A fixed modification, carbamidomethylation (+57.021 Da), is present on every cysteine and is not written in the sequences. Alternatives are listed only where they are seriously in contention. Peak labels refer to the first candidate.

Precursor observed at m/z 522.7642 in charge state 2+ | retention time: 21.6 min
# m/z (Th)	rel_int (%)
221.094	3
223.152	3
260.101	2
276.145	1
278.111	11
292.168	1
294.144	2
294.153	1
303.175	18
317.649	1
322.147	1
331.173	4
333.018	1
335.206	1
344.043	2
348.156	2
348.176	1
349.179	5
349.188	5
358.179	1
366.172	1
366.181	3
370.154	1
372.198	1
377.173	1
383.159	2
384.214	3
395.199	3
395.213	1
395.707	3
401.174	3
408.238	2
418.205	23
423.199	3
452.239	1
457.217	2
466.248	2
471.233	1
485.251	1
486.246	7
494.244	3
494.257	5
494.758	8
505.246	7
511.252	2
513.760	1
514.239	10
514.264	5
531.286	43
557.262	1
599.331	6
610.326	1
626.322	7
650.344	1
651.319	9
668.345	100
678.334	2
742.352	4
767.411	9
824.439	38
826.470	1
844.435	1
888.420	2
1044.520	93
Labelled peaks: 221.094 b2; 260.101 b3-H2O; 278.111 b3; 294.153 internal GVH; 303.175 y3; 384.214 y7^2; 401.174 y4-NH3; 418.205 y4; 423.199 internal HLDG; 457.217 internal YGVH; 485.251 y9-H2O^2; 486.246 a5; 494.257 y9^2; 513.760 prec-H2O^2; 514.239 b5; 514.264 y5-NH3; 531.286 y5; 650.344 y6-H2O; 651.319 y6-NH3; 668.345 y6; 742.352 b7; 767.411 y7; 824.439 y8; 1044.520 prec
Suggested sequence: GYGVHLDGAR (0.99)
Elemental formula: C45H69N15O14; Backbone bonds with an ion: 7 of 9; From protein: Low-specificity L-threonine aldolase (CCNA_03190, A0A0H3CBP0); Taxon: Caulobacter vibrioides; Neutral mass: 1043.514 Da

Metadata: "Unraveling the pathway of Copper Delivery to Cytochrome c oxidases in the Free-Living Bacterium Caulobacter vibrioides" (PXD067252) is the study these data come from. Sample organism: Caulobacter vibrioides NA1000. Digest: trypsin. The instrument was timsTOF Pro.